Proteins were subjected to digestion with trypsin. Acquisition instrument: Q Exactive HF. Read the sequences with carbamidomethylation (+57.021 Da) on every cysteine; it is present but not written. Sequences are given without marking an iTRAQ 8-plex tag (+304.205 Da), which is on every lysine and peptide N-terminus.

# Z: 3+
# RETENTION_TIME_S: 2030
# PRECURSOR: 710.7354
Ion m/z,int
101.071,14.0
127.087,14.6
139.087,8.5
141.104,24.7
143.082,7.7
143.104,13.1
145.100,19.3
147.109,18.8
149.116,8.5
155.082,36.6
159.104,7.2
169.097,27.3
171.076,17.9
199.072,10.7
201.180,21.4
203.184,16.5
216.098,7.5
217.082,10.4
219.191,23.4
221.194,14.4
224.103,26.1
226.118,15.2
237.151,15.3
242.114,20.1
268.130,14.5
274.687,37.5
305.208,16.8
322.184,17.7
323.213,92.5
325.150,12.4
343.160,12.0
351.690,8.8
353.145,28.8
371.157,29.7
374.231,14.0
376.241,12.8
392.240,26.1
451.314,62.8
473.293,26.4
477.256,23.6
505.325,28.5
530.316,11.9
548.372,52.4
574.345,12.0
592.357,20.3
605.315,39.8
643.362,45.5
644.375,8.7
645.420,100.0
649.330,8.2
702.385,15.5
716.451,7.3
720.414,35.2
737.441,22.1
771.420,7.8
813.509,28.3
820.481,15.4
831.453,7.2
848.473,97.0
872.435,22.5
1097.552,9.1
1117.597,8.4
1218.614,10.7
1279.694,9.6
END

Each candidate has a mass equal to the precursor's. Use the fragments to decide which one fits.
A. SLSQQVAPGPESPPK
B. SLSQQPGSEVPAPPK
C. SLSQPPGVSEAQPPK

Choice B, SLSQQPGSEVPAPPK.

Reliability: 0.99
Fragment ions: 451.314: y1 +K, 548.372: y2 +P, 274.687: y2^2, 645.420: y3 +P, 323.213: y3^2, 716.451: y4 +A, 813.509: y5 +P, 392.240: b1 +S, 505.325: b2 +L, 592.357: b3 +S, 720.414: b4 +Q, 848.473: b5 +Q, 1218.614: b9, 574.345: b3-H2O, 831.453: b5-NH3, 820.481: a5, 127.087: internal-PG-CO, 155.082: internal-PG, 169.097: internal-PA, 199.072: internal-SE-H2O, 216.098: internal-SQ, 217.082: internal-SE, 224.103: internal-PGS-H2O, 226.118: internal-QP, 242.114: internal-PGS, 371.157: internal-PGSE, 101.071: immonium Q, 305.208: cleaved tag